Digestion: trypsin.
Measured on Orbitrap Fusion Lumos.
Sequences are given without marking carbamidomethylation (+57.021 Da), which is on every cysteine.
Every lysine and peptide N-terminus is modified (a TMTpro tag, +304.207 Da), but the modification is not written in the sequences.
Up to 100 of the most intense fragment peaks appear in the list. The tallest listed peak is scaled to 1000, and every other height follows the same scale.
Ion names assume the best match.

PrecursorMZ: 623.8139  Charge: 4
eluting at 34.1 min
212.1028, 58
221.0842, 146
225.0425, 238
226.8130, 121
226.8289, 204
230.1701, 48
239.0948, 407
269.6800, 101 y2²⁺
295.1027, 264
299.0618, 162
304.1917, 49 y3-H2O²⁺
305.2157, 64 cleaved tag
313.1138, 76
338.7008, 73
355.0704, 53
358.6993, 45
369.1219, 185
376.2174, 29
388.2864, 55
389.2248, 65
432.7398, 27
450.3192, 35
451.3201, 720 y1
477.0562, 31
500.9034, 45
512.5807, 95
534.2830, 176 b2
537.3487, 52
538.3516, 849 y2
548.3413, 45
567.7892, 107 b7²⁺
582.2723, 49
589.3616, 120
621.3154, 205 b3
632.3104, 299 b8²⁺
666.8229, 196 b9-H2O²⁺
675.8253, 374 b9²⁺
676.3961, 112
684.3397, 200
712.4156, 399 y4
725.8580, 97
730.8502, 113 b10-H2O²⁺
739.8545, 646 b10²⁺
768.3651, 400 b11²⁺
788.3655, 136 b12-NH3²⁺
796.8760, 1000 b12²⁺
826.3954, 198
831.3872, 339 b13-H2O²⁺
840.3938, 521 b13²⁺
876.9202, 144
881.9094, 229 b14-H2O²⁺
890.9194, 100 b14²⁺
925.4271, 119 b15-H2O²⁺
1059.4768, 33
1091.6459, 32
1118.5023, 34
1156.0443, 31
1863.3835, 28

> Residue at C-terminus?
Lysine, i.e. K.

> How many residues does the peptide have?
Its length is 18 residues.

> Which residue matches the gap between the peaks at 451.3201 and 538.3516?
That is a gap of 87.0315, so it matches serine (S) (residue mass 87.0320).

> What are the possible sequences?
1) NDSIERDESQGGSTSSSK (confidence 99%)

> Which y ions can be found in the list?
y1, y2 and y4.

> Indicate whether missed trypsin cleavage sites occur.
1 found, after R6.

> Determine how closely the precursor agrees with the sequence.
Calc. m/z 623.8144, error -0.7 ppm.